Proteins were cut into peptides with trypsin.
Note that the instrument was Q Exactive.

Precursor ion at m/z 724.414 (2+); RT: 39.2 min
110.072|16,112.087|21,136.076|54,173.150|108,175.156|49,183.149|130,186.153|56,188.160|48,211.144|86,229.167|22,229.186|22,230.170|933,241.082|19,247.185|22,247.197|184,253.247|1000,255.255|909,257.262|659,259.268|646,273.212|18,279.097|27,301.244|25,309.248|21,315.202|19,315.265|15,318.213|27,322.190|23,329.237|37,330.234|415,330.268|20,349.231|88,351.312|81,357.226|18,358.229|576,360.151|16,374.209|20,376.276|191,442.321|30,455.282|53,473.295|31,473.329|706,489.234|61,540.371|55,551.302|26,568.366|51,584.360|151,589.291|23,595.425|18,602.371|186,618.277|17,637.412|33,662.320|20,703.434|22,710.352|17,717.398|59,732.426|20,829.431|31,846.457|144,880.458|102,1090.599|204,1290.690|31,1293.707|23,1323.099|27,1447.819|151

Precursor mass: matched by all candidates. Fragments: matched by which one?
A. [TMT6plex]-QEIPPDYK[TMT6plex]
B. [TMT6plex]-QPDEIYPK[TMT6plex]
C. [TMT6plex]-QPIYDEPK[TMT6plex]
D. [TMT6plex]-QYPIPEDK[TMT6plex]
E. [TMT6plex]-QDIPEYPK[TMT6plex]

Option C, [TMT6plex]-QPIYDEPK[TMT6plex]. Matched b and y ions stand at 3 for A, 5 for B, 10 for C, 4 for D and 4 for E.

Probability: 99%
Peak annotations:
immonium Y 136.076
cleaved tag 230.170
a1 330.234
b1 358.229
internal PIY 374.209
y1 376.276
b2 455.282
y2 473.329
internal PIYD 489.234
a3 540.371
b3 568.366
y3-H2O 584.360
y3 602.371
internal PIYDE 618.277
y4 717.398
b5-NH3 829.431
b5 846.457
y5 880.458
y7 1090.599
prec 1447.819